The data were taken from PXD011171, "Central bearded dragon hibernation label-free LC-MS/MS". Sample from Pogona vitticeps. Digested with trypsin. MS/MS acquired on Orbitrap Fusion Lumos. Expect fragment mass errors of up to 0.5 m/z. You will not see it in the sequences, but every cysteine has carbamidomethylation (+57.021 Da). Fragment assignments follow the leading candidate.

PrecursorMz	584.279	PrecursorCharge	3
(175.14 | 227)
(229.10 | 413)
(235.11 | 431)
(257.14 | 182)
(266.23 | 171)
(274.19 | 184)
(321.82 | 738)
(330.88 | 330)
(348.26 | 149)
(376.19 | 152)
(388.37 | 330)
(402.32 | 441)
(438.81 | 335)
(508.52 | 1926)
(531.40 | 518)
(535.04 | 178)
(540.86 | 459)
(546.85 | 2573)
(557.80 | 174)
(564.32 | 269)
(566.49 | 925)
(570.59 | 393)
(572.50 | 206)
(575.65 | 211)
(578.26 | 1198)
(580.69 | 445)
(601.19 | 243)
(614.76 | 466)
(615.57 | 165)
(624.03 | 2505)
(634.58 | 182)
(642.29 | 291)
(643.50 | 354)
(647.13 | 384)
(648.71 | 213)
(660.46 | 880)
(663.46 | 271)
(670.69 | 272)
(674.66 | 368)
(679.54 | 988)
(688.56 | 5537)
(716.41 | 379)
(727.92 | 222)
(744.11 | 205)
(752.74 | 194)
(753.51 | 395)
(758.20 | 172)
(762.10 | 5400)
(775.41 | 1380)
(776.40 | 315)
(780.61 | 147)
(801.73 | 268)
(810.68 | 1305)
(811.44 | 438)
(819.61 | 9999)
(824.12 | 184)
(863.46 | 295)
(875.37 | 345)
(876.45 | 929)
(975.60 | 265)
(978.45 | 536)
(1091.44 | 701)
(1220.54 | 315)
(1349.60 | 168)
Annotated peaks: 175.14 y1+, 229.10 b2+, 274.19 y2+, 330.88 y5++, 376.19 b3+, 388.37 y6++, 402.32 y3+, 508.52 y12+++, 531.40 y4+, 566.49 y9++, 578.26 precursor-H2O+++, 624.03 y10++, 642.29 y5-H2O+, 660.46 y5+, 679.54 y11-H2O++, 688.56 y11++, 762.10 y12++, 775.41 y6+, 810.68 y13-H2O++, 819.61 y13++, 875.37 b7+, 876.45 y7+, 975.60 y8+, 1091.44 b9+, 1220.54 b10+, 1349.60 b11+
Proposed peptide: [+42.0106]-ADFEDRVTDEEKVR (confidence 99%)
Chemical formula: C73H115N21O29; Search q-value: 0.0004; Source protein: F-actin-capping protein subunit alpha (CAPZA1, A0A6J0SIU8); Position in protein: 2-15; Taxon: Pogona vitticeps; Precursor neutral mass: 1749.815 Da